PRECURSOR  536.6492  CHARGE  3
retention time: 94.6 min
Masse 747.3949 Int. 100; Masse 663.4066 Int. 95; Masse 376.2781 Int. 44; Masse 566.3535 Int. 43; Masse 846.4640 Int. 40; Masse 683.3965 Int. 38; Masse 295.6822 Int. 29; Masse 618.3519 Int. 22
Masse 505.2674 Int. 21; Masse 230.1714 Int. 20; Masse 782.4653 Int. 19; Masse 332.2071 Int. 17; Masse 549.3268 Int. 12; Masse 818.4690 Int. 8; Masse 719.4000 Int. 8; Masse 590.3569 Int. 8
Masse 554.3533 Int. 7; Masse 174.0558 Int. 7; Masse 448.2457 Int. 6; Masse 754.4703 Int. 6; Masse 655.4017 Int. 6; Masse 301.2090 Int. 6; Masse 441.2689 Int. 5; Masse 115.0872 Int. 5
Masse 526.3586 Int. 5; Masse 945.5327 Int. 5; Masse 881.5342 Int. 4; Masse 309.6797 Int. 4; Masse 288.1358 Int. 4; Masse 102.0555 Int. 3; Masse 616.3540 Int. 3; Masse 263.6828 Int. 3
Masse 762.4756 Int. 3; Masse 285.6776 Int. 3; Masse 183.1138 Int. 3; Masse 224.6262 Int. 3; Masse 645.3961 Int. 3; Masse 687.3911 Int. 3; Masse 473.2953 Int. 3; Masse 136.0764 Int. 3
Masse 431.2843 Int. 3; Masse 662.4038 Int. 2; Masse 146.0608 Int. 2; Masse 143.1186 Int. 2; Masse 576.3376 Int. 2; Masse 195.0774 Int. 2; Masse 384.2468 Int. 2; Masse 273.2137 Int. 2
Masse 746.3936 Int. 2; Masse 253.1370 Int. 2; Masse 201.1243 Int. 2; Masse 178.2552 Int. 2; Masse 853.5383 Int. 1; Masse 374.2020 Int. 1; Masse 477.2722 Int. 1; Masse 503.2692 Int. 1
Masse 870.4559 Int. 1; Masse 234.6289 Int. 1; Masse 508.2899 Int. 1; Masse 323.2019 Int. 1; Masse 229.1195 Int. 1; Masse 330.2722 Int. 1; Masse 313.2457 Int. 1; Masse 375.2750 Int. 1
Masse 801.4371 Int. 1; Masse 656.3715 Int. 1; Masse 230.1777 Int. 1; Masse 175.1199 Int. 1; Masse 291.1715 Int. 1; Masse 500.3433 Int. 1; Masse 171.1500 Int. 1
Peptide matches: {"[TMT6plex]-AM[Oxidation]GIEVVPW[Trp->Kynurenin]K[TMT6plex]": "fairly confident"}
Elemental formula: C68[13C]8H124N14[15N]2O19S
Calculated monoisotopic mass: 1606.9158 Da
Share of listed intensity explained: 82%
Protein match: Thioredoxin-disulfide reductase (Dhaf_2475, B8FU89)
Residues: 78-87
Taxon: Desulfitobacterium hafniense
Neutral mass: 1606.926 Da
Peak identities: imm. E = 102.0555 | internal EV-CO = 201.1243 | internal EV = 229.1195 | intact tag = 230.1714 | a1 = 273.2137 | internal PW[Trp->Kynurenin] = 288.1358 | b1 = 301.2090 | y3^2+ = 332.2071 | y1 = 376.2781 | b2-CH4SO = 384.2468 | b3-CH4SO = 441.2689 | b2 = 448.2457 | a3 = 477.2722 | b3 = 505.2674 | y2-NH3 = 549.3268 | b4-CH4SO = 554.3533 | y2 = 566.3535 | a4 = 590.3569 | b4 = 618.3519 | y3-H2O = 645.3961 | y3 = 663.4066 | b5-CH4SO = 683.3965 | a5 = 719.4000 | b5 = 747.3949 | y4 = 762.4756 | b6-CH4SO = 782.4653 | a6 = 818.4690 | b6 = 846.4640 | b7-CH4SO = 881.5342 | b7 = 945.5327

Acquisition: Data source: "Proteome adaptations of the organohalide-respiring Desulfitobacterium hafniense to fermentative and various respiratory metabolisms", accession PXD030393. Taxon: Desulfitobacterium hafniense DCB-2. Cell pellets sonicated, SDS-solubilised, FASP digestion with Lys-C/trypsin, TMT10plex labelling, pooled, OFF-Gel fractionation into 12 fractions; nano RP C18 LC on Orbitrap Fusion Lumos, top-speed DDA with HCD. Conditions of this sample: strain: DCB-2; material: cells; extract: OFF-Gel peptide fraction; fraction: 07. The proteins were cleaved with trypsin. Instrument: Orbitrap Fusion Lumos (fragmentation by HCD).